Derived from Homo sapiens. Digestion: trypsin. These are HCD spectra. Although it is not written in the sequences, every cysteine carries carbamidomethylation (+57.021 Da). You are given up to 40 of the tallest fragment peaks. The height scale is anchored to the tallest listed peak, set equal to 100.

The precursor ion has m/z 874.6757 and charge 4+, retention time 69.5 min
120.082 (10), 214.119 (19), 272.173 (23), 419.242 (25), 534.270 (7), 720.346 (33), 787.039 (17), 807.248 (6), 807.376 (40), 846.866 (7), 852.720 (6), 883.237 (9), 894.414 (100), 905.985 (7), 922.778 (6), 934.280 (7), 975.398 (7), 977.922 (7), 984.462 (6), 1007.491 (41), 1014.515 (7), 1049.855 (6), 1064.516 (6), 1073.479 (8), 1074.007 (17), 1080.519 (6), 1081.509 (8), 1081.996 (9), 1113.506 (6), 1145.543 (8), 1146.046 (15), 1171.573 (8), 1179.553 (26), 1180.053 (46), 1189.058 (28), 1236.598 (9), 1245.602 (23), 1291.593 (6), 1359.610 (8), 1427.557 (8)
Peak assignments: y2 at 272.173, y3 at 419.242, y4 at 534.270, y6 at 807.376, y7 at 894.414, y8 at 1007.491, b2 at 214.119, b7 at 720.346, b9 at 984.462, b19++ at 1080.519, b10-H2O at 1113.506, b21-H2O++ at 1179.553, b21-NH3++ at 1180.053, b22-NH3++ at 1236.598, imm F at 120.082
Hits:
- VNPNGHTYTFIDKVDLTDEESLLSSWDFPR (90%)
Modifications: none | Formula: C157H231N39O52 | Theoretical neutral mass: 3494.6630 Da | Intensity explained: 62% | Backbone bonds with an ion: 10 of 29 | Precursor neutral mass: 3494.674 Da